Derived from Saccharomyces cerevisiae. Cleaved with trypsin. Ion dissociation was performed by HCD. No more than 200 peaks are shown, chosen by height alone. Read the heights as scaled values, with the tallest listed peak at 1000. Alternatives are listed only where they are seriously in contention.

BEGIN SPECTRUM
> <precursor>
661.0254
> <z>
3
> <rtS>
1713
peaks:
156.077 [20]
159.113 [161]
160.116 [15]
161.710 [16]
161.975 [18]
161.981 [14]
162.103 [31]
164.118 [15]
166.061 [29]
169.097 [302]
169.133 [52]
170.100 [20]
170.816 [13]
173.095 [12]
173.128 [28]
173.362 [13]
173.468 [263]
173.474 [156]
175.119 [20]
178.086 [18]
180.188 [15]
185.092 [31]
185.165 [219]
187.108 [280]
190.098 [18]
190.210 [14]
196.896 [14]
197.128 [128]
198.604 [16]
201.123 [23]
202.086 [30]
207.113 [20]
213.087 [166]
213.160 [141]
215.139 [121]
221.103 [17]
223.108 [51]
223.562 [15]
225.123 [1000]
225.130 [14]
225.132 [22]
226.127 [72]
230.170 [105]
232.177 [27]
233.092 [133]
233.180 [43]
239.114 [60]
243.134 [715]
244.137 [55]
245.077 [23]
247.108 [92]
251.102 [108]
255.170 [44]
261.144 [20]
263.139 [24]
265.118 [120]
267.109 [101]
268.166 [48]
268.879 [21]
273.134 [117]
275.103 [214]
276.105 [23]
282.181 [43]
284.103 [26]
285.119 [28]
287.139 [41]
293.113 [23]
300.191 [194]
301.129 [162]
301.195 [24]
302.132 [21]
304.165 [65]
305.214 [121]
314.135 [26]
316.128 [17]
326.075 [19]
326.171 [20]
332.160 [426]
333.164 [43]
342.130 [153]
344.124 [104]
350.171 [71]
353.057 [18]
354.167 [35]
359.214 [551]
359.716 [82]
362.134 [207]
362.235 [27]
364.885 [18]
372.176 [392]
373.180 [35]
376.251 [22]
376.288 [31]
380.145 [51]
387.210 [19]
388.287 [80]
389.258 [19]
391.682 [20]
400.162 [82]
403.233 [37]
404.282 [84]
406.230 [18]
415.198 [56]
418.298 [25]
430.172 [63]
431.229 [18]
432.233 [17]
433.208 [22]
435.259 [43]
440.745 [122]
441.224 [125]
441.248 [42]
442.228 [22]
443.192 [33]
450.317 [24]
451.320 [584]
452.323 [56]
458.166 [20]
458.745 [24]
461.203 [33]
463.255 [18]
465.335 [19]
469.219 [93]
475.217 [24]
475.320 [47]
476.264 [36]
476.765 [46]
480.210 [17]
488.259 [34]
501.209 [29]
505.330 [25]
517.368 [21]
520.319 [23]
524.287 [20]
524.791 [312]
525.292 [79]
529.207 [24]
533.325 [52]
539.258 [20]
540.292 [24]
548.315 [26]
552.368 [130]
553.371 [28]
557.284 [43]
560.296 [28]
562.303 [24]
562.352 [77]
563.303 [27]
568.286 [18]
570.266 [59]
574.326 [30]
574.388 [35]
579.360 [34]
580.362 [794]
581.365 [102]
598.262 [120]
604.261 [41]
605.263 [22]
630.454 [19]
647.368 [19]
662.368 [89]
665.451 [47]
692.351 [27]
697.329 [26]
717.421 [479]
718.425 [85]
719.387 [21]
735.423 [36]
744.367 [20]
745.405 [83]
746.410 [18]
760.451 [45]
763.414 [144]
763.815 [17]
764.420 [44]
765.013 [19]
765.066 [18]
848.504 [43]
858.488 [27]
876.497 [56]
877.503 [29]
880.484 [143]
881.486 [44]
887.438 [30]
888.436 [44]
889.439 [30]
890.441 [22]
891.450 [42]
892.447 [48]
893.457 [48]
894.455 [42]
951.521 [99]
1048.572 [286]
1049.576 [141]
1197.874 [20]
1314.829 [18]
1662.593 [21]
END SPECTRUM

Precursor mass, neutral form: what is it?
Result 1980.054 Da; calc: (m/z − 1.00728) × 3.

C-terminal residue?
Lysine [K].

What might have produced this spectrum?
1. (ac)-SIEYSVIVPAYHEK(itraq8) | 99%

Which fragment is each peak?
int(SV-28) = 159.113; int(SV-28) iso1 = 160.116; int(PA) = 169.097; int(VP-28) = 169.133; int(PA) iso1 = 170.100; int(VI-28) = 185.165; int(SV) = 187.108; int(VP) = 197.128; int(VI) = 213.160; a2 = 215.139; int(YS-28) = 223.108; b2-18 = 225.123; b2-18 iso1 = 226.127; int(YS-18) = 233.092; int(HE-28) = 239.114; b2 = 243.134; b2 iso1 = 244.137; int(YS) = 251.102; int(EY-28) = 265.118; int(HE) = 267.109; int(VPA) = 268.166; int(YH-28) = 273.134; int(EY-18) = 275.103; int(EY-18) iso1 = 276.105; int(SVI-18) = 282.181; int(EY) = 293.113; int(SVI) = 300.191; int(YH) = 301.129; int(SVI) iso1 = 301.195; int(YH) iso1 = 302.132; cleaved tag = 305.214; int(PAY) = 332.160; int(PAY) iso1 = 333.164; int(YSV) = 350.171; b3-18 = 354.167; y3^2+ = 359.214; y3^2+ iso1 = 359.716; int(EYS-18) = 362.134; b3 = 372.176; b3 iso1 = 373.180; int(EYS) = 380.145; int(YHE) = 430.172; int(VPAY) = 431.229; y4^2+ = 440.745; y4^2+ iso1 = 441.248; y1 = 451.320; y1 iso1 = 452.323; int(YSVI) = 463.255; int(PAYH) = 469.219; y5^2+ = 476.264; int(AYHE) = 501.209; y6^2+ = 524.791; y6^2+ iso1 = 525.292; y2-18 = 562.352; y7^2+ = 574.326; y2 = 580.362; y2 iso1 = 581.365; int(PAYHE) = 598.262; b5-18 = 604.261; b5-18 iso1 = 605.263; b12-18^2+ = 692.351; y3 = 717.421; y3 iso1 = 718.425; y4 = 880.484; y4 iso1 = 881.486; y5 = 951.521; y6 = 1048.572; y6 iso1 = 1049.576

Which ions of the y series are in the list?
y1, y2, y3, y4, y5, y6 and y7.

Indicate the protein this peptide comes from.
Dolichol-phosphate mannosyltransferase (DPM1, P14020), residues 2 to 15.

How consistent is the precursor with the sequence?
Theoretical m/z = 661.0243, thus error = +1.7 ppm.

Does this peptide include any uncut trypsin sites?
No site was missed.